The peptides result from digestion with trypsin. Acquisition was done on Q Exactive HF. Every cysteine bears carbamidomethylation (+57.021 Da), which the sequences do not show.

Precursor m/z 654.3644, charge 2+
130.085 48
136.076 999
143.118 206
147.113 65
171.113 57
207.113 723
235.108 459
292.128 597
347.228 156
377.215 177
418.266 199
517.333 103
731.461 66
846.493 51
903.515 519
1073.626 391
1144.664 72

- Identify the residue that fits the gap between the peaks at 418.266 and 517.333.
  The step is 99.067; valine (V) has residue mass 99.068 and matches it.

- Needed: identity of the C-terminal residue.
  K, lysine.

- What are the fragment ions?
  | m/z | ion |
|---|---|
| 147.113 | y1 |
| 347.228 | y3 |
| 418.266 | y4 |
| 517.333 | y5 |
| 731.461 | y7 |
| 846.493 | y8 |
| 903.515 | y9 |
| 1073.626 | y11 |
| 1144.664 | y12 |
| 235.108 | b2 |
| 292.128 | b3 |
| 130.085 | y1-NH3 |
| 207.113 | a2 |
| 143.118 | internal-GL-CO |
| 171.113 | internal-GL |
| 136.076 | Y immonium |

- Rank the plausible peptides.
  YAGLGDTIVATVK
Estimated probability: 99%
Close rivals: none

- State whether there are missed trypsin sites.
  No.